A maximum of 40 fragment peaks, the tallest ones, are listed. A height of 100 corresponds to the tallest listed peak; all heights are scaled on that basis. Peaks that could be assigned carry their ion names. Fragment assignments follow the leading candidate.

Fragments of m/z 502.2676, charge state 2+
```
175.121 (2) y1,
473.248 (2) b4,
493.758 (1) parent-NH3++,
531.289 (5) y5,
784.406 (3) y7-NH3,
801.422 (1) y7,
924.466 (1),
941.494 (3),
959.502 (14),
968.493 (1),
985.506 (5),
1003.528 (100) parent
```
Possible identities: {"TTNRPGTTR": 0.90}
Modifications: none
Theoretical neutral mass: 1002.5207 Da
Mass error: -0.0 ppm
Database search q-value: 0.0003
Observed mass: 1002.521 Da
Residues whose order the peaks leave open: N3-R4, P5-T8

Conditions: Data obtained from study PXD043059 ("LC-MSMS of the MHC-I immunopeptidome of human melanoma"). Taxon: Homo sapiens. Sample conditions: extract: MHC class I immunoprecipitated peptides. Prep note: protease digestion skipped. These spectra were measured on orbitrap.